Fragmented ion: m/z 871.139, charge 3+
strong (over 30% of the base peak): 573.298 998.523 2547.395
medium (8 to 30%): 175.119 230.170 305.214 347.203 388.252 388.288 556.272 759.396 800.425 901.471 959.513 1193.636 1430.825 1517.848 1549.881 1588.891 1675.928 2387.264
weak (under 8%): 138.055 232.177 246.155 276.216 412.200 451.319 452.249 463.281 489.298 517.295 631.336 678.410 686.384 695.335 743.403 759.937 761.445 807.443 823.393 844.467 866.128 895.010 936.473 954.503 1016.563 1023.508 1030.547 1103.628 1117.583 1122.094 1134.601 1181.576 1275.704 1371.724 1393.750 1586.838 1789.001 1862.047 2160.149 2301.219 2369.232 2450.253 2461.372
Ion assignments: 175.119: y1 +R | 246.155: y2 +A | 347.203: y3 +T | 573.298: y5 +PE | 686.384: y6 +L | 743.403: y7 +G | 800.425: y8 +G | 901.471: y9 +T | 998.523: y10 +P | 1430.825: y11 +K(tmtpro) | 1517.848: y12 +S | 1588.891: y13 +A | 1675.928: y14 +S | 1789.001: y15 +L | 895.010: y15^2 | 2160.149: y18 +ENQ | 452.249: b1 +(tmtpro)-M(ox) | 695.335: b3 +EN | 823.393: b4 +Q | 936.473: b5 +L | 1023.508: b6 +S | 1181.576: b8 +AS | 807.443: b9^2 +K(tmtpro) | 556.272: y5-NH3 | 517.295: b2-CH4SO | 631.336: b3-CH4SO | 759.396: b4-CH4SO | 959.513: b6-CH4SO | 1030.547: b7-CH4SO | 1117.583: b8-CH4SO | 1549.881: b9-CH4SO | 954.503: b13-H2O^2 | 678.410: int(SASK(tmtpro)) | 305.214: tag ion
Candidate peptides: {"(tmtpro)-M(ox)ENQLSASK(tmtpro)PTGGLPETAR": 0.99}
Mods: a TMTpro tag on the N-terminus, oxidation on M1 and a TMTpro tag on K9 | Formula: C98[13C]14H189N27[15N]4O37S | Theoretical neutral mass: 2610.3932 Da | Matched intensity: 61% | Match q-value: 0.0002 | Measured neutral mass: 2610.395 Da | Order not shown by the fragments: E2-N3, P15-E16

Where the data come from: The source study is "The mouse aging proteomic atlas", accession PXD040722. Species of origin: Mus musculus. Cleaved with trypsin. The mass spectrometer was Orbitrap Fusion Lumos.